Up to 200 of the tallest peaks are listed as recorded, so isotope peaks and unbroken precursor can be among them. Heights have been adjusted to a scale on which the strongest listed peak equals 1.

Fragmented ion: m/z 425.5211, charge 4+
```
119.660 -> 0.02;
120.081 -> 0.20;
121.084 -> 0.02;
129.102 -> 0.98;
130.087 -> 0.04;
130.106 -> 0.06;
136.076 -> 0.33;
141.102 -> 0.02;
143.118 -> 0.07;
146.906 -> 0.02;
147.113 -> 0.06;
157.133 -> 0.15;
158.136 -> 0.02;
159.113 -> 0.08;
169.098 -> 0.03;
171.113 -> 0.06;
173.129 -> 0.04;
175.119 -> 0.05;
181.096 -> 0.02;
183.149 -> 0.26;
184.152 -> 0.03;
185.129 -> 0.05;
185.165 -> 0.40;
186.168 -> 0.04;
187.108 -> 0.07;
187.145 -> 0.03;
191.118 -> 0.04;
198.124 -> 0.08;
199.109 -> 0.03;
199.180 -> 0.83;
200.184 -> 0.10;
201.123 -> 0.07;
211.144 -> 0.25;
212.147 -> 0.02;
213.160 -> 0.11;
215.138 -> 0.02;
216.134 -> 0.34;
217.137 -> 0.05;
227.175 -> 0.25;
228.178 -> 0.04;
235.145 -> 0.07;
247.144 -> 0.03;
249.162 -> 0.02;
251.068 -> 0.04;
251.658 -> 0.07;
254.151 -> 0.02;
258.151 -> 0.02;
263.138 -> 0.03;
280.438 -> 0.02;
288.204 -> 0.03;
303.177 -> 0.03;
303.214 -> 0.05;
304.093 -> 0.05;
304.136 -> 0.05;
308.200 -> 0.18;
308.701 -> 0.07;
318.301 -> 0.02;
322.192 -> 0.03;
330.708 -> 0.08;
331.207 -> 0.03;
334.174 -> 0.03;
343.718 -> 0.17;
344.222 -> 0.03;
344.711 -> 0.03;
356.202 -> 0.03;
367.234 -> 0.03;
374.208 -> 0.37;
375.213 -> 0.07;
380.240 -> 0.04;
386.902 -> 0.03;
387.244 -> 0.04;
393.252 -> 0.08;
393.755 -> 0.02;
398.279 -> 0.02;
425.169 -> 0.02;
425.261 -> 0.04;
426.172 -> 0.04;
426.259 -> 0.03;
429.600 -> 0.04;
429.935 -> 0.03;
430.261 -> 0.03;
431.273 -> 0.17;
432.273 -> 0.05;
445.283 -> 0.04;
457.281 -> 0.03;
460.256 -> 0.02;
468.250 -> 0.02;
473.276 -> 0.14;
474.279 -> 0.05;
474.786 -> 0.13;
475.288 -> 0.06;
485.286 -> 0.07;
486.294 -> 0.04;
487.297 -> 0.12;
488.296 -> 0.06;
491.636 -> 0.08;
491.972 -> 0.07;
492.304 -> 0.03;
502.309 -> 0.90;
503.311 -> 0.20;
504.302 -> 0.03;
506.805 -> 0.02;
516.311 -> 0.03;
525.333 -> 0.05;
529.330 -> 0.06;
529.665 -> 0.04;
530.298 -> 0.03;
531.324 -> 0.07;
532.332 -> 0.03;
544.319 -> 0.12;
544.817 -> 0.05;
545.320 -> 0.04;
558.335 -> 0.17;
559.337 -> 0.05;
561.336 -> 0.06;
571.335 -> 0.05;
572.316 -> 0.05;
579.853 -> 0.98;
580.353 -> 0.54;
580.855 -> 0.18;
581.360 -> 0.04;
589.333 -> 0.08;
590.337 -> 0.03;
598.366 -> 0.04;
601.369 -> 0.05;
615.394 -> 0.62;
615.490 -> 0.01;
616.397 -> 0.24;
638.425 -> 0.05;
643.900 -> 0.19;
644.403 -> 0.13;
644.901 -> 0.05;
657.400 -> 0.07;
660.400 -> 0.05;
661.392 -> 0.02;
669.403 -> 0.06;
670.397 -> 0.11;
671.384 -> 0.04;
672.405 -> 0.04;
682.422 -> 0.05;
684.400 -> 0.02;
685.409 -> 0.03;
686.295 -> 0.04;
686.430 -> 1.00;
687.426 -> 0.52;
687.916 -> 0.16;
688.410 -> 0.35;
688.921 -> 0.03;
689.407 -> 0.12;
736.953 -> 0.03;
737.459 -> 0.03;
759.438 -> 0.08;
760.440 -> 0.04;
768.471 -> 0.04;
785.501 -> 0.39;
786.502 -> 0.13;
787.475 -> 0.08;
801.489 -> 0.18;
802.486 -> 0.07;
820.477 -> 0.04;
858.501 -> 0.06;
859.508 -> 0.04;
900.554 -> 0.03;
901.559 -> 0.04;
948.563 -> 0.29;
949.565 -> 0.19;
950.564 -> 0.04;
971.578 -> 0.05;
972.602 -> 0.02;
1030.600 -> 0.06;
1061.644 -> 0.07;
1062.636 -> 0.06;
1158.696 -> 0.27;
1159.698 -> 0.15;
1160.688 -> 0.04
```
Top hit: ILVSKPLYVALAQRK (prob. 0.99)
Modified residues: none | Bonds covered: 13 of 14 | Stretches of unproven order: V3-S4
Peaks accounted for: y1-H2O at 129.102, y1-NH3 at 130.087, y1-H2O isotope at 130.106, imm Y at 136.076, internal VA-CO at 143.118, y1 at 147.113, internal AL-CO at 157.133, internal AL-CO isotope at 158.136, internal VS-CO at 159.113, internal VS-H2O at 169.098, internal VA at 171.113, internal PL-CO at 183.149, internal PL-CO isotope at 184.152, internal AL at 185.129, internal LV-CO at 185.165, internal LV-CO isotope at 186.168, internal VS at 187.108, internal SK-H2O at 198.124, a2 at 199.180, a2 isotope at 200.184, internal PL at 211.144, internal PL isotope at 212.147, internal LV at 213.160, internal SK at 216.134, internal SK isotope at 217.137, b2 at 227.175, b2 isotope at 228.178, internal YV-CO at 235.145, y4 2+ at 251.658, internal YV at 263.138, y2 at 303.214, y5 2+ at 308.200, y5 2+ isotope at 308.701, internal YVA at 334.174, y6 2+ at 343.718, y6 2+ isotope at 344.222, internal AQR at 356.202, internal PLY at 374.208, internal PLY isotope at 375.213, y10 3+ at 386.902, y7 2+ at 393.252, y7 2+ isotope at 393.755, y11 3+ at 429.600, y11 3+ isotope at 429.935, y3 at 431.273, y3 isotope at 432.273, internal PLYV at 473.276, internal PLYV isotope at 474.279, y8 2+ at 474.786, y8 2+ isotope at 475.288, y4-NH3 at 485.286, y4-NH3 isotope at 486.294, y13 3+ at 491.636, y13 3+ isotope at 491.972, y13 3+ 2nd isotope at 492.304, y4 at 502.309, y4 isotope at 503.311, y14 3+ at 529.330, y14 3+ isotope at 529.665, y9 2+ at 531.324, y10-NH3 2+ at 571.335, y10 2+ at 579.853, y10 2+ isotope at 580.353, y10 2+ 2nd isotope at 580.855, y10 2+ 3rd isotope at 581.360, y5-NH3 at 598.366, y5 at 615.394, y5 isotope at 616.397, b6 at 638.425, y11 2+ at 643.900, y11 2+ isotope at 644.403, y11 2+ 2nd isotope at 644.901, internal PLYVAL at 657.400, y6-NH3 at 669.403, y6 at 686.430, y13 2+ at 736.953, y13 2+ isotope at 737.459, y7-NH3 at 768.471, y7 at 785.501, y7 isotope at 786.502, y8 at 948.563, y8 isotope at 949.565, y8 2nd isotope at 950.564, y9 at 1061.644, y10 at 1158.696, y10 isotope at 1159.698

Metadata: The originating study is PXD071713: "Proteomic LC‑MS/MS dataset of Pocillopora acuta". The sample was prepared from Pocillopora acuta. Conditions of this sample: material: whole larvae (pool of 10); time: planula larva. Proteolysis was carried out with trypsin. MS instrument: Q Exactive HF | fragmentation: HCD.